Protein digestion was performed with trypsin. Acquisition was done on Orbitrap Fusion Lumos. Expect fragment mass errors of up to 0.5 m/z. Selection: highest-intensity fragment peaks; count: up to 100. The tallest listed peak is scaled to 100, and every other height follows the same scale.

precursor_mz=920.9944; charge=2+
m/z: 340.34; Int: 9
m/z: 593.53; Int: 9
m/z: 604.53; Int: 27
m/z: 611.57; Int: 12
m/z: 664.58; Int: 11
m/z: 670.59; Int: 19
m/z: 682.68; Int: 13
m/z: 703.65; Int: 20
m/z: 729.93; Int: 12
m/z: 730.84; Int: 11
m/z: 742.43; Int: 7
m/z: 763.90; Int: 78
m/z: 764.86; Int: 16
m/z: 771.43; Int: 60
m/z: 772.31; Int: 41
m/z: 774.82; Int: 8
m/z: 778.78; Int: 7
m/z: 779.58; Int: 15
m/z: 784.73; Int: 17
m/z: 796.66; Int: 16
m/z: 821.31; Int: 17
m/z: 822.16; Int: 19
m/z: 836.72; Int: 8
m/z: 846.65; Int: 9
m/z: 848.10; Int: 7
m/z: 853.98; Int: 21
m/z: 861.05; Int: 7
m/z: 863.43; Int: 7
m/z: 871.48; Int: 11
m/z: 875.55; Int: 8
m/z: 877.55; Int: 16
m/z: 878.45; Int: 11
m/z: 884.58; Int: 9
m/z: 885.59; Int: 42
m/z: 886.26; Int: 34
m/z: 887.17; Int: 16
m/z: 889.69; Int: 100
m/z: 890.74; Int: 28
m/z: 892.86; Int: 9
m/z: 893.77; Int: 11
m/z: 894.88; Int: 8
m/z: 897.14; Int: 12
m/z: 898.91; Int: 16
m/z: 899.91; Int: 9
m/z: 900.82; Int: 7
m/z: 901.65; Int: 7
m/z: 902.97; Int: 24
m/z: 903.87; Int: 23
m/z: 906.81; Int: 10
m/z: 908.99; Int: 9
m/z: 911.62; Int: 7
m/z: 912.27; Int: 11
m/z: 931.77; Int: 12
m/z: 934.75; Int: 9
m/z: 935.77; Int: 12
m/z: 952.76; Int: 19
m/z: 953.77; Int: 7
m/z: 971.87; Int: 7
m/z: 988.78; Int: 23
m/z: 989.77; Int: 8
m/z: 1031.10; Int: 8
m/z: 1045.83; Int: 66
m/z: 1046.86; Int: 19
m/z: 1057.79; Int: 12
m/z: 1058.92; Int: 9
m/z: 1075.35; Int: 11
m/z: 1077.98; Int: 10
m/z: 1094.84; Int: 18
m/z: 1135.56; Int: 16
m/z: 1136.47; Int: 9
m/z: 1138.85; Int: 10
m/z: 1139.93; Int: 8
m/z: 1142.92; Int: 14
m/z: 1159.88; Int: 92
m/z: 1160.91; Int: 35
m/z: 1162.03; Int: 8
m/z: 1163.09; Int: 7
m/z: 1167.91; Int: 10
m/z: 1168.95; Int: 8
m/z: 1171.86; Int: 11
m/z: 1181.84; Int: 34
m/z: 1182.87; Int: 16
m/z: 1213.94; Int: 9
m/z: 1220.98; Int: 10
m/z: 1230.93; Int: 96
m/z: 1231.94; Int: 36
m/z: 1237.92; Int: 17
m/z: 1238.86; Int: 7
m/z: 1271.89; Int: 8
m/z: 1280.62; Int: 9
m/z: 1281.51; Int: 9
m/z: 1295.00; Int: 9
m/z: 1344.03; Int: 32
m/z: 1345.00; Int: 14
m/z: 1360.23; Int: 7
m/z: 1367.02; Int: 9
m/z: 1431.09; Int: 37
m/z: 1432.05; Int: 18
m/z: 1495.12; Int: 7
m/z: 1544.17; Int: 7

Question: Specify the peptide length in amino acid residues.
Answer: Residue count: 17.

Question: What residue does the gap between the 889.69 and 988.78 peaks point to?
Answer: The gap comes to 99.09. The residue that fits is valine (V), residue mass 99.07.

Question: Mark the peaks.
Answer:
604.53	y5
703.65	y6 +V
889.69	y7 +W
988.78	y8 +V
1045.83	y9 +G
1159.88	y10 +N
1230.93	y11 +A
1344.03	y12 +L
1431.09	y13 +S
1544.17	y14 +L
885.59	y16++ +PE
611.57	b6
682.68	b7 +A
796.66	b8 +N
952.76	b10 +GV
1138.85	b11 +W
1237.92	b12 +V
1367.02	b13 +E
1495.12	b14 +Q
971.87	y8-NH3
593.53	b6-H2O
664.58	b7-H2O
778.78	b8-H2O
779.58	b8-NH3
934.75	b10-H2O
935.77	b10-NH3
912.27	p-H2O++
890.74	y7 isotope
953.77	b10 isotope
989.77	y8 isotope
1046.86	y9 isotope
1139.93	b11 isotope
1160.91	y10 isotope
1231.94	y11 isotope
1238.86	b12 isotope
1345.00	y12 isotope
1432.05	y13 isotope

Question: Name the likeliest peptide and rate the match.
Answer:
  APELSLANGVWVEQSLK, probability 0.99

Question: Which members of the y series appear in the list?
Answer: y5, y6, y7, y8, y9, y10, y11, y12, y13, y14 and y16.

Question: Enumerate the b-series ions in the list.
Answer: b6, b7, b8, b10, b11, b12, b13 and b14.

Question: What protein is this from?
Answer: Serpin domain-containing protein (SELMODRAFT_173749, D8RS41), residues 102 to 118 (not unique: other genes encoding it, 1).

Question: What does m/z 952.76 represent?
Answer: m/z 952.76: b10, the first 10 residues (APELSLANGV), charge 1+.